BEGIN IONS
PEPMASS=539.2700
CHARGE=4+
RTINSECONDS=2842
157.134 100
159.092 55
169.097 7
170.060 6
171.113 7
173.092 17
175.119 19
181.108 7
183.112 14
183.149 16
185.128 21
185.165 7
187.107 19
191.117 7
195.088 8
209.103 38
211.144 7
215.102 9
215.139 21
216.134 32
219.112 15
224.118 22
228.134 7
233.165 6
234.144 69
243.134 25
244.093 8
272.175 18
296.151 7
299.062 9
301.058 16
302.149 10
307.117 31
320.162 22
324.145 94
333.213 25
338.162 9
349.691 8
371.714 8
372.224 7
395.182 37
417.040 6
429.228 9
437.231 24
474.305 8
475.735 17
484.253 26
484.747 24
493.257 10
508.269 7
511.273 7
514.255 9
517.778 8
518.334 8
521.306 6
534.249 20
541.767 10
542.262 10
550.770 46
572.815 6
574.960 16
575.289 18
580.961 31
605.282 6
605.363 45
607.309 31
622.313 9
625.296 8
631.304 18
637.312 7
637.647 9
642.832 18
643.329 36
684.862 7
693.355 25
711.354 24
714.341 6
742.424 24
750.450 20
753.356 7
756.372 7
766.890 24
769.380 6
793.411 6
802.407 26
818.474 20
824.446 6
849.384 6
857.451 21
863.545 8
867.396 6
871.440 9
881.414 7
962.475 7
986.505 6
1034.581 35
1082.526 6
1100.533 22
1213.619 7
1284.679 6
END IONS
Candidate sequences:
  [Carbamyl]-AIWHAFTALDQDHSGKVSK - 0.90
PTMs: carbamylation on the N-terminus
Molecular formula: C96H144N28O29
Mass error: -6.7 ppm
Matched intensity: 43%
Cleavages seen: 15 of 18
Neutral mass: 2153.051 Da
Residues the ladder does not order: A1-I2, G15-K16, S18-K19
Matched peaks:
  159.092 immonium W
  216.134 y2-H2O+
  228.134 b2+
  234.144 y2+
  302.149 AFT-H2O internal
  320.162 AFT internal
  333.213 y3+
  371.714 y7++
  372.224 SGKV internal
  395.182 WHA internal
  429.228 y8++
  437.231 IWH internal
  484.253 y9-H2O++
  484.747 y9-NH3++
  493.257 y9++
  508.269 IWHA internal
  518.334 y5+
  541.767 y10-H2O++
  542.262 y10-NH3++
  550.770 y10++
  580.961 y16+++
  605.363 y6+
  607.309 y11++
  622.313 b5+
  642.832 y12++
  693.355 y13++
  742.424 y7+
  766.890 y14++
  769.380 b6+
  802.407 y15++
  857.451 y8+
  1082.526 y10-H2O+
  1100.533 y10+
  1213.619 y11+

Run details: Sample source (organism): Homo sapiens. The sample: material: lung tissue; clinical group: lung squamous cell carcinoma tumor; method: label-free LC-MS/MS, Q Exactive, basic reversed-phase fractionation; fraction: bRPLC fraction 02. The proteins were cleaved with trypsin. The method of fragmentation was HCD.